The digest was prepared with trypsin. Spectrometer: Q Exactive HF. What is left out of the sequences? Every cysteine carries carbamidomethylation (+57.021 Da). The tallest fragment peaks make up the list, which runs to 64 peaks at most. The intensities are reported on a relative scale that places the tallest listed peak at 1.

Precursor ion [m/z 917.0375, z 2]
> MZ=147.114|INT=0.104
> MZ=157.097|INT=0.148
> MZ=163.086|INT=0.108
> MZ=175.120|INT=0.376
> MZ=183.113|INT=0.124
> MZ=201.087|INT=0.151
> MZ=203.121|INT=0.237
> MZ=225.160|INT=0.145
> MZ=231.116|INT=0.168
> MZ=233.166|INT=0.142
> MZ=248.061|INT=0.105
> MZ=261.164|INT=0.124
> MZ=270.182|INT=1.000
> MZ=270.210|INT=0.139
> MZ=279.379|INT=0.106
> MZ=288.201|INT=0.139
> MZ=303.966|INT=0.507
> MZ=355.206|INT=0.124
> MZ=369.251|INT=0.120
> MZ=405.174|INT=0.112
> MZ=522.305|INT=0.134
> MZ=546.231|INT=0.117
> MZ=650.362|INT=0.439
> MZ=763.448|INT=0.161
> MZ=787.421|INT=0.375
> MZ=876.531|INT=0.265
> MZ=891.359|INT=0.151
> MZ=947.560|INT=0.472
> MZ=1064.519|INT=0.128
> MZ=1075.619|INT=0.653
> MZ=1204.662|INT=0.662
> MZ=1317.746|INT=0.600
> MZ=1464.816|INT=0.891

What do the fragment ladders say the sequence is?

The precursor at m/z 917.0375, charge 2+, has a neutral mass of 1832.060 Da.

Start at 19.018 (water plus a proton) and follow the y series from the C-terminus:
y1 175.120: +156.102 = R
y2 288.201: +113.081 = L/I
y4 522.305: +234.104 = a gap consistent with A + Y, or F + S, or H + P
y5 650.362: +128.057 = Q
y6 763.448: +113.086 = L/I
y7 876.531: +113.083 = L/I
y8 947.560: +71.029 = A
y9 1075.619: +128.059 = Q
y10 1204.662: +129.043 = E
y11 1317.746: +113.084 = L/I
y12 1464.816: +147.070 = F
MH+ exceeds the last y ion by 368.25, corresponding to unidentified residues

b ions, from the N-terminus, starting at a proton (1.007):
b(n) 157.097: +156.090 = a gap consistent with R, or G + V
b(n) 270.182: +113.085 = L/I
b(n) 369.251: +99.069 = V

That gives [gap 156.090]LVFLEQALLQ[gap 234.104]LR; these steps do not settle the rest. I and L are not distinguished.

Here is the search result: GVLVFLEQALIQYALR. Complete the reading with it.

156.090: GV, 156.090 by calculation
234.104: YA, 234.100 by calculation
Its calculated mass is 1832.056 Da, and the precursor gives 1832.060.

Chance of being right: 99%
Peak assignments: b2 = 157.10 | y1 = 175.12 | b3 = 270.18 | y2 = 288.20 | b4 = 369.25 | y4 = 522.31 | y5 = 650.36 | y6 = 763.45 | y7 = 876.53 | y8 = 947.56 | y9 = 1075.62 | y10 = 1204.66 | y11 = 1317.75 | y12 = 1464.82